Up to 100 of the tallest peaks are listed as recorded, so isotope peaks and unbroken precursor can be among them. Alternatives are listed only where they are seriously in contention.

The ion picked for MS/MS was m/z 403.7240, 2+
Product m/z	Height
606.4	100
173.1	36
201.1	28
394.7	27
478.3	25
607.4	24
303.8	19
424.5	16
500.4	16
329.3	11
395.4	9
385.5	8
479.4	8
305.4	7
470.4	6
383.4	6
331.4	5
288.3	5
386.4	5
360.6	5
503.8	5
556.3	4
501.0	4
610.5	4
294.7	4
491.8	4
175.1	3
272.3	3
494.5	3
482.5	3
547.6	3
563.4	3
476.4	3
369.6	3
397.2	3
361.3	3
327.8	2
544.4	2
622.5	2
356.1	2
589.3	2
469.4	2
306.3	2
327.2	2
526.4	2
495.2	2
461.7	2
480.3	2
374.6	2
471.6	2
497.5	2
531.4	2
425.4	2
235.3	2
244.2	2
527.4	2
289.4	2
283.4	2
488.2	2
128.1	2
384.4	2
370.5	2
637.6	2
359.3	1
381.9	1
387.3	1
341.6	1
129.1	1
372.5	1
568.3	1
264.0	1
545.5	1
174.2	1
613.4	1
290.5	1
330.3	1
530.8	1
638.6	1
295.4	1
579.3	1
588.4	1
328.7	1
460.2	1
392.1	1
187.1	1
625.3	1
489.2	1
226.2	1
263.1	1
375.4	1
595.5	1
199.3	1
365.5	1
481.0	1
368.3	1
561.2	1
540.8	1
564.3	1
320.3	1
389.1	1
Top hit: SIQFSPK
ID confidence: 90%
Close rivals: none in contention
Chemical formula: C37H59N9O11; Precursor mass error: +0.1 ppm; Intensity explained: 56%; Bonds covered: 4 of 6; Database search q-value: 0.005
Identified fragments: y5 at 606.4, a2 at 173.1, b2 at 201.1, prec-18^2+ at 394.7, y4 at 478.3, y5 13C at 607.4, y5^2+ at 303.8, b3 at 329.3, y4 13C at 479.4, y3 at 331.4, b5 at 563.4, y5-17 at 589.3, b5 13C at 564.3

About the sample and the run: The study covers Bathymodiolus thermophilus and Bathymodiolus azoricus. Recorded for this sample: material: gill tissue. The proteins were cleaved with trypsin. Fragment masses are of low resolution, good to about 0.5 m/z.